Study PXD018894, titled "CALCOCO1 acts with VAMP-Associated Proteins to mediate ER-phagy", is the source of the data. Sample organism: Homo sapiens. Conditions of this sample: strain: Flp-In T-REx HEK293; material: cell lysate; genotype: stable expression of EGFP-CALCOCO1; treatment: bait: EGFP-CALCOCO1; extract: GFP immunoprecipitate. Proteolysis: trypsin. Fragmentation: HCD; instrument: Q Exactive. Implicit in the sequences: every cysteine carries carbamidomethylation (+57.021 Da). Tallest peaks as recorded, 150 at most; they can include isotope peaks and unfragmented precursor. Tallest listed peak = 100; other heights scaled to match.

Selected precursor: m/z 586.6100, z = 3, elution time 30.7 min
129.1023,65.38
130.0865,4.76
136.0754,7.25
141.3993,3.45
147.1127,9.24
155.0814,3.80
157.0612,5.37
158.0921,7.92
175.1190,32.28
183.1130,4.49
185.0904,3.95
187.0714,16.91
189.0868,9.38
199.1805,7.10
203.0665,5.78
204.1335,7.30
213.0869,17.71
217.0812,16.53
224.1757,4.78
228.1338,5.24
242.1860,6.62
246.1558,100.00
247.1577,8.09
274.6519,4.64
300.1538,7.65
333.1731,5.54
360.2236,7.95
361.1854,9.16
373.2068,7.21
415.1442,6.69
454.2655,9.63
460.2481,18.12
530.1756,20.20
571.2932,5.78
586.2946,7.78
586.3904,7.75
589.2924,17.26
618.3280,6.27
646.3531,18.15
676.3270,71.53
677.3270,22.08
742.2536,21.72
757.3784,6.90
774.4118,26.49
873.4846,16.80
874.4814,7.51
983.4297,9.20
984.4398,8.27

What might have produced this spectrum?
KIPDPDSDDVSEVDAR [confident, 99%]

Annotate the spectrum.
175.1190	y1
246.1558	y2
361.1854	y3
460.2481	y4
589.2924	y5
676.3270	y6
242.1860	b2
454.2655	b4
983.4297	b9
158.0921	y1-NH3
757.3784	y7-H2O
224.1757	b2-H2O
185.0904	internal PD-CO
187.0714	internal DA
189.0868	internal SE-CO
203.0665	internal DS
213.0869	internal PD
217.0812	internal SE
415.1442	internal DPDS
530.1756	internal PDSDD
247.1577	y2+i
677.3270	y6+i
984.4398	b9+i

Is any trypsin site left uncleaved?
After K1; 1 in total.